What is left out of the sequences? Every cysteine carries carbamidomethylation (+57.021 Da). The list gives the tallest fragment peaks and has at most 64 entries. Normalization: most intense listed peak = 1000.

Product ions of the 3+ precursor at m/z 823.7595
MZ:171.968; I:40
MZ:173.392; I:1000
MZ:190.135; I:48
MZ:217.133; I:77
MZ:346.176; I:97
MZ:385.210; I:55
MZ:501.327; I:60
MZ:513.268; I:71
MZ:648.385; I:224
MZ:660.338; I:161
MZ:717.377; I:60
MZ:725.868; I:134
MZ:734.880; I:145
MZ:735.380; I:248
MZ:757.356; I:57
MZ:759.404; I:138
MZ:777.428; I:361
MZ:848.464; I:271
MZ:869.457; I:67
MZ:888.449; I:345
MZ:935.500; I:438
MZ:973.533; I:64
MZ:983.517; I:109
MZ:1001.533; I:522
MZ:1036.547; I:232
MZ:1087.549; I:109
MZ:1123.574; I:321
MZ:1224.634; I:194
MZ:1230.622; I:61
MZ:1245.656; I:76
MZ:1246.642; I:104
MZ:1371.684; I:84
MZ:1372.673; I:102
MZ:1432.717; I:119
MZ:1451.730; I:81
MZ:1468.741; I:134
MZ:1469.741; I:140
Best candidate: PSLSQFVELPFTSTSAEFNVLR
Posterior probability: 99%
Modified residues: none
Molecular formula: C113H173N27O35
Theoretical neutral mass: 2468.2587 Da
Precursor mass error: -0.8 ppm
Explained intensity: 71%
Source protein: Periplasmic oligopeptide-binding protein (oppA, A0A0D8FXN5)
Position in protein: 292-313
Labelled peaks: 346.176: internal PFT, 385.210: b_4, 513.268: b_5, 648.385: y_5, 660.338: b_6, 725.868: y_13-H2O 2+, 734.880: y_13 2+, 735.380: y_13 2+ isotope, 759.404: b_7, 777.428: y_6, 848.464: y_7, 888.449: b_8, 935.500: y_8, 973.533: a_9, 983.517: b_9-H2O, 1001.533: b_9, 1036.547: y_9, 1123.574: y_10, 1224.634: y_11, 1245.656: b_11, 1371.684: y_12, 1451.730: y_13-NH3, 1468.741: y_13, 1469.741: y_13 isotope

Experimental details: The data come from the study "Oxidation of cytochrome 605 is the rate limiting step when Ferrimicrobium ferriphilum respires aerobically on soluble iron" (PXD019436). Taxonomy: Ferrimicrobium acidiphilum DSM 19497. The sample: run type: fraction series; strain: DSM 19497; material: cells; fraction: basic reverse phase fraction 03. Enzyme: trypsin. Measured on Orbitrap Fusion (HCD).